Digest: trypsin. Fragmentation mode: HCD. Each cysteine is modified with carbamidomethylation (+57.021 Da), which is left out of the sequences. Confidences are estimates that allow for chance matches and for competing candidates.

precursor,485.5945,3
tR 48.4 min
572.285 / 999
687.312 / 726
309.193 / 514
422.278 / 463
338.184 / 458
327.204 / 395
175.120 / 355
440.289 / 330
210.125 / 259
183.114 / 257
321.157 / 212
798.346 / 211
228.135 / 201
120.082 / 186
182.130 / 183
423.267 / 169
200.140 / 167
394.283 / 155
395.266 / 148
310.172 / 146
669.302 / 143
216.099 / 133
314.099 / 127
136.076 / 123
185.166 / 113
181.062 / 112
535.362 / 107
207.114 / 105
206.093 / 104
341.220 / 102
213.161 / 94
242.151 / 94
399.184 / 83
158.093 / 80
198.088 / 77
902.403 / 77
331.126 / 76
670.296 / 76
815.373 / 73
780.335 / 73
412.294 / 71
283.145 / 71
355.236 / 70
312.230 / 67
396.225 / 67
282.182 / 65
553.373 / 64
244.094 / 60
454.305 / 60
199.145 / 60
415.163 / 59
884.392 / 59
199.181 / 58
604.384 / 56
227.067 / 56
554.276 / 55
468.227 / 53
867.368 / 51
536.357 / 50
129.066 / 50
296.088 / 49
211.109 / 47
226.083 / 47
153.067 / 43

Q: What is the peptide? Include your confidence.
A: QVVILSQDSFYR [confident]

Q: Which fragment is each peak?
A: y1 at 175.120, y2 at 338.184, y4 at 572.285, y5 at 687.312, y6 at 815.373, y7 at 902.403, b2 at 228.135, b3 at 327.204, b4 at 440.289, b5 at 553.373, y1-NH3 at 158.093, y2-NH3 at 321.157, y3-NH3 at 468.227, y4-H2O at 554.276, y5-H2O at 669.302, y6-NH3 at 798.346, y6-H2O^2 at 399.184, y7-H2O at 884.392, b2-H2O at 210.125, b2-NH3 at 211.109, b3-H2O at 309.193, b4-H2O at 422.278, b5-H2O at 535.362, a2 at 200.140, a4 at 412.294, internal VI-CO at 185.166, internal SQ-H2O at 198.088, internal VV at 199.145, internal VI at 213.161, internal SQ at 216.099, internal QD at 244.094, internal VVI at 312.230, internal SQD at 331.126, imm. F at 120.082, imm. Y at 136.076

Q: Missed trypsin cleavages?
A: The peptide contains none.